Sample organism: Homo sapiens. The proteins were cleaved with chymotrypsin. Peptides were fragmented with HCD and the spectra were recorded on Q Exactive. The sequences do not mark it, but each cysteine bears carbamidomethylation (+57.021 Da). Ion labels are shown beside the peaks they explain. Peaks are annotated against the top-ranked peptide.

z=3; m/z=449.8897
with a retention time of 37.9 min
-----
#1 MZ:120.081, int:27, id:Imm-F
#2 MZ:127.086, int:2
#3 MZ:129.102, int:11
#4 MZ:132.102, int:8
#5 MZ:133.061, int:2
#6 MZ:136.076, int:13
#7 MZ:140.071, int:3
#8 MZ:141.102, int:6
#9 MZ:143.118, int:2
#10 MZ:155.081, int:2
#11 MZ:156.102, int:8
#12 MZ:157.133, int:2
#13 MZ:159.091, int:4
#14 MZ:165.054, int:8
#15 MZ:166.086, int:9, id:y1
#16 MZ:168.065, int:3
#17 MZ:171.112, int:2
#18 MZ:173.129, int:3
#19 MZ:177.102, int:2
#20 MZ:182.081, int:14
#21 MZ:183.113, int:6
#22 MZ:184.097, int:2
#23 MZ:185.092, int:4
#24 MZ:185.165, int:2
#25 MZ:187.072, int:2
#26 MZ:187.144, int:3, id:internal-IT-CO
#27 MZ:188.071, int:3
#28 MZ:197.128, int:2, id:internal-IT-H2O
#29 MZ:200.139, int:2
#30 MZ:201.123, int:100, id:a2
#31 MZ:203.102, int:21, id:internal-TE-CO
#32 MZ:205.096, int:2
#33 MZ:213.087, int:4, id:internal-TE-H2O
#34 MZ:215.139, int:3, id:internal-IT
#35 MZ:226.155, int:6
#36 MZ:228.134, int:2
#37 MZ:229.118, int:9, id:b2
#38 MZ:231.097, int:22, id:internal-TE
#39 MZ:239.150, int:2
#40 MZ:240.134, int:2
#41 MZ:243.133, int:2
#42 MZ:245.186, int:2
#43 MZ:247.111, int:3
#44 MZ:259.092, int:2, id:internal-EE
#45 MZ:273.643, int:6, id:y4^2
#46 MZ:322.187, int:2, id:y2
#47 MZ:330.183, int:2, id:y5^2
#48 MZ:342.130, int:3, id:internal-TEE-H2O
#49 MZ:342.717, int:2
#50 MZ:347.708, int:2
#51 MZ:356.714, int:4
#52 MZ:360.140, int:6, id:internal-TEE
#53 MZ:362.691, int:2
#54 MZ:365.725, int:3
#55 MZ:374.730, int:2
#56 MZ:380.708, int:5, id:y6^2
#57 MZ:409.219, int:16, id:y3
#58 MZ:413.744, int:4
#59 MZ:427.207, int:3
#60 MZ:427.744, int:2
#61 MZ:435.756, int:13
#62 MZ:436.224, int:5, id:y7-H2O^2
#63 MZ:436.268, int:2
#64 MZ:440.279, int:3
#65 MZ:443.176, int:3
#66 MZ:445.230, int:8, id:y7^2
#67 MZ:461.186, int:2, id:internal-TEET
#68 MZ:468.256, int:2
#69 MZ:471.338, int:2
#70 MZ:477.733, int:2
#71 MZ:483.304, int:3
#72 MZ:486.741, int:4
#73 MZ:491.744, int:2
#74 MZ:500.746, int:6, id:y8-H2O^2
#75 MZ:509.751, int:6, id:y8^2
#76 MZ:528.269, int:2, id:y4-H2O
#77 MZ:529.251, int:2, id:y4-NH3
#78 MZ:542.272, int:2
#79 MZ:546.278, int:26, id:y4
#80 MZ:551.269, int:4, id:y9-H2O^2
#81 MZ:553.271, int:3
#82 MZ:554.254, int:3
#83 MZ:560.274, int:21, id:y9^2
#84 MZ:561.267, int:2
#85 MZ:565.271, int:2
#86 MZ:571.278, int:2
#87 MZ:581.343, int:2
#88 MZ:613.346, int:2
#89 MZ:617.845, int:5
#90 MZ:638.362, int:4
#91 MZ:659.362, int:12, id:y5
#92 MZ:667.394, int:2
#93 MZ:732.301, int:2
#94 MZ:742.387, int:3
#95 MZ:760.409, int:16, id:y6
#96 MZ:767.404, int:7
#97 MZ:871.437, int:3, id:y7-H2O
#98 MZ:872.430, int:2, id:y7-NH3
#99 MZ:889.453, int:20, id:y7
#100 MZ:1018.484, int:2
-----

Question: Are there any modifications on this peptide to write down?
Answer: Nope.

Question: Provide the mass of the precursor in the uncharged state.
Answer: First m/z − 1.00728, then × 3: 1346.647 Da.

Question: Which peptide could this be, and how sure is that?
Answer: DITEETLHSRF (prob. 0.99)

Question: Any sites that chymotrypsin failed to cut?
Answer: missed=1; after L7.

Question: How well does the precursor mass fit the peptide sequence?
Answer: The m/z calculates to 449.8895, so the error is +0.5 ppm.